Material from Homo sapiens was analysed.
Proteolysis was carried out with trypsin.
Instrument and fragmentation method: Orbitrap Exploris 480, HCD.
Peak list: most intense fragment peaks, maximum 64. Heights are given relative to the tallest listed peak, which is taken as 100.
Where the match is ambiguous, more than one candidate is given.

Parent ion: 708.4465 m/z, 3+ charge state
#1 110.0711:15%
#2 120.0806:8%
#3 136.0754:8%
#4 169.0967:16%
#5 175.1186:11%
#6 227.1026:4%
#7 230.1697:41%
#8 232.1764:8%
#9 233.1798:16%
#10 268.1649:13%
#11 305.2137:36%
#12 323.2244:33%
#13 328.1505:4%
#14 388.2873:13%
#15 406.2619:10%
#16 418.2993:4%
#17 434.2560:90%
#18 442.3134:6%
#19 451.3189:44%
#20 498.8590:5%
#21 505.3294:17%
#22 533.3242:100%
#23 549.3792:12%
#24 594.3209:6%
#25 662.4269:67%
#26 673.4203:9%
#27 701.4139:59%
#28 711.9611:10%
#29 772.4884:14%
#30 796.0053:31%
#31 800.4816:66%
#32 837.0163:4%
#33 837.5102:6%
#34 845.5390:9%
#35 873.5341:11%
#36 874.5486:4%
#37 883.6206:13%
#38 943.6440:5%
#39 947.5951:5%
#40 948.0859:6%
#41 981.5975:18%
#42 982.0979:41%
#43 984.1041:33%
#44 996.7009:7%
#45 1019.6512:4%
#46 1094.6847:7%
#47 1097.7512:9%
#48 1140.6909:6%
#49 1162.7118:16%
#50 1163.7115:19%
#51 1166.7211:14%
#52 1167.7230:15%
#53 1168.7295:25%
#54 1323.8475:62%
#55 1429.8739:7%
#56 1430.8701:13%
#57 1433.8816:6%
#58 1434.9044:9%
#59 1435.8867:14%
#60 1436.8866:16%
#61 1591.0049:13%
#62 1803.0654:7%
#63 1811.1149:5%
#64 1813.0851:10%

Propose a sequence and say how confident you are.
(tmtpro)-EVPAVPETLK(tmtpro)K(tmtpro) - almost certain

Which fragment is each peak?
{"451.3189": "y(1)", "883.6206": "y(2)", "442.3134": "y(2)++", "996.7009": "y(3)", "498.8590": "y(3)++", "1097.7512": "y(4)", "549.3792": "y(4)++", "1323.8475": "y(6)", "662.4269": "y(6)++", "711.9611": "y(7)++", "1591.0049": "y(9)", "796.0053": "y(9)++", "845.5390": "y(10)++", "434.2560": "b(1)", "533.3242": "b(2)", "701.4139": "b(4)", "800.4816": "b(5)", "837.0163": "b(10)++", "406.2619": "a(1)", "505.3294": "a(2)", "673.4203": "a(4)", "772.4884": "a(5)", "169.0967": "PA internal", "227.1026": "PE internal", "268.1649": "VPA internal", "328.1505": "PET internal", "873.5341": "PETLK(tmtpro) internal", "305.2137": "tag ion"}

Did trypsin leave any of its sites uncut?
1, on the C-terminal side of K10.